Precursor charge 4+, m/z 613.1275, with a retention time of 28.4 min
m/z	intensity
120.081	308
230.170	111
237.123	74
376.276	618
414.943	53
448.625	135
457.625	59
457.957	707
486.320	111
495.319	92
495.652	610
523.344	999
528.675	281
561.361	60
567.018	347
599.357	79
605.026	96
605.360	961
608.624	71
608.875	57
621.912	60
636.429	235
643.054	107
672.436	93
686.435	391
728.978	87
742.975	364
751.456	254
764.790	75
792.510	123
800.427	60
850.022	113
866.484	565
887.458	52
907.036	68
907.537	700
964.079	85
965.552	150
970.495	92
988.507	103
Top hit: [+229.1629]-K[+229.1629]K[+229.1629]SPNELVDDLFK[+229.1629] (99%)
Mods: a TMT 6/10/11-plex tag on the N-terminus, a TMT 6/10/11-plex tag on K1, a TMT 6/10/11-plex tag on K2 and a TMT 6/10/11-plex tag on K13; Molecular formula: C101[13C]16H193N21[15N]4O30; Theoretical neutral mass: 2448.4763 Da; Intensity explained: 86%; Bonds covered: 8 of 12; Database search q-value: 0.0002; Protein match: NSFL1 cofactor p47 (NSFL1C, Q9UNZ2); Position in protein: 112-124; Organism: Homo sapiens; Neutral mass: 2448.481 Da; Residues whose order the peaks leave open: K1-N5
What each peak is:
120.08: imm. F
230.17: whole tag
376.28: y1
414.94: b5³⁺
457.96: b6³⁺
495.65: b7³⁺
523.34: y2
528.68: b8³⁺
567.02: b9³⁺
605.36: b10³⁺
608.62: precursor-H2O⁴⁺
608.88: precursor-NH3⁴⁺
621.91: b5²⁺
636.43: y3
643.05: b11³⁺
686.44: b6²⁺
742.98: b7²⁺
751.46: y4
792.51: b8²⁺
850.02: b9²⁺
866.48: y5
907.54: b10²⁺
964.08: b11²⁺
965.55: y6

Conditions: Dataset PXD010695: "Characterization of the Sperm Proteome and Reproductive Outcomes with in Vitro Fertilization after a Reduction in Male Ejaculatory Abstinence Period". Source organism: Homo sapiens. Digestion: trypsin. Instrument: Orbitrap Fusion, HCD.